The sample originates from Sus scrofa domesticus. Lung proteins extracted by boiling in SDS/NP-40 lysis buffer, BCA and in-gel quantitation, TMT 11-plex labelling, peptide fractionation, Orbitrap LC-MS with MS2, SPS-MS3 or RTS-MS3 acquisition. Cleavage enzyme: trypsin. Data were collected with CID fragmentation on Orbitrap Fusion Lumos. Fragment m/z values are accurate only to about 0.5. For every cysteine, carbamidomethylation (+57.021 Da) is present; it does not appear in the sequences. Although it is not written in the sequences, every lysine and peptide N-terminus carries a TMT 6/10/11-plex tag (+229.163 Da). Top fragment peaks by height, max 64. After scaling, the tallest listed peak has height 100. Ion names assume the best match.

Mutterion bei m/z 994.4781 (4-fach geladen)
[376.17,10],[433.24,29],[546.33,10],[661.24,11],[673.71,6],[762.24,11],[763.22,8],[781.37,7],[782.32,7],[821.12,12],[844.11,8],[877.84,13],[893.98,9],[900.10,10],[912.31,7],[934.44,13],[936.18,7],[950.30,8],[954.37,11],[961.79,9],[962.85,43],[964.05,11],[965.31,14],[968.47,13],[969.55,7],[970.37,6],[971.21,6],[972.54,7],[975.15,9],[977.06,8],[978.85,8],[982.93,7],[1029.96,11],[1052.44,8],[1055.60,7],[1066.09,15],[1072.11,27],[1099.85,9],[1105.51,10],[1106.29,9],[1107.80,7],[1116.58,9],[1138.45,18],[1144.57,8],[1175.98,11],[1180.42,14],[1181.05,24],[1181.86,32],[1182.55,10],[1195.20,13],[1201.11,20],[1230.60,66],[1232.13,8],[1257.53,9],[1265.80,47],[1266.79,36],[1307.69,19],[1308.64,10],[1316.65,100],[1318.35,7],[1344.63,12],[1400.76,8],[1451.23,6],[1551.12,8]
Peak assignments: 376.17 (y1 +K) | 433.24 (y2 +G) | 546.33 (y3 +L) | 661.24 (y4 +D) | 762.24 (y5 +T) | 1344.63 (y11) | 1029.96 (b18^2) | 1180.42 (b21^2 +ATE) | 1265.80 (b23^2 +VA) | 1551.12 (b29^2)
Proposed peptides:
1. GADHTATPAADGEDEEMMATEVATPATAELTDLGK (confidence 90%)
Formula: C160[13C]8H270N40[15N]2O64S2
Calculated mass: 3973.8815 Da
Precursor mass error: +0.5 ppm
Explained intensity: 17%
Backbone bonds with an ion: 10 of 34
Observed mass: 3973.883 Da
Order taken from the database: G1-M18, A19-E21, V22-A23, P25-E29